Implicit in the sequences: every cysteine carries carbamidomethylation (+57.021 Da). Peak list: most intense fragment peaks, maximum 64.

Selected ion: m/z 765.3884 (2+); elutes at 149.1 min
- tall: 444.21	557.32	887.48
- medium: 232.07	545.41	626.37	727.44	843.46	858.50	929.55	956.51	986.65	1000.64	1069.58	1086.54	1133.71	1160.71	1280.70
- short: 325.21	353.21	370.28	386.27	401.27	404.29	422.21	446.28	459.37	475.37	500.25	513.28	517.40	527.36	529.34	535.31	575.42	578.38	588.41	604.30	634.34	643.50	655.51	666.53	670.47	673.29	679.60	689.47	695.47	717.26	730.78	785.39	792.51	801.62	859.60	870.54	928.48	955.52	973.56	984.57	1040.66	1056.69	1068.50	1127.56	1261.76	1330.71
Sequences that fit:
1) QAGICICGLLPDGR [high]
Modifications: only the fixed ones
Formula: C63H108N20O20S2
Calculated monoisotopic mass: 1528.7490 Da
Mass error: +8.6 ppm
Share of listed intensity explained: 61%
Bonds covered: 9 of 13
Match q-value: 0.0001
Measured neutral mass: 1528.762 Da
Peak identities: y(2) = 232.07, b(4)-NH3 = 353.21, b(4) = 370.28, y(4) = 444.21, b(5)-NH3 = 513.28, y(5) = 557.32, b(6)-NH3 = 626.37, b(6) = 643.50, y(6) = 670.47, y(7) = 727.44, b(7)-H2O = 785.39, b(8)-NH3 = 843.46, y(8)-NH3 = 870.54, y(8) = 887.48, b(9)-H2O = 955.52, b(9)-NH3 = 956.51, b(9) = 973.56, y(9) = 1000.64, b(10)-H2O = 1068.50, b(10)-NH3 = 1069.58, b(10) = 1086.54, y(10) = 1160.71, b(12)-H2O = 1280.70, y(12) = 1330.71

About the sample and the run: The sample comes from Leishmania donovani. Sample conditions: strain: HU3; material: promastigote cells; time: mid-logarithmic growth phase; medium: RPMI with 10% fetal bovine serum and hemin. Enzymatic digestion was performed using trypsin. Acquisition was done on LTQ Orbitrap Velos. Expect fragment mass errors of up to 0.5 m/z.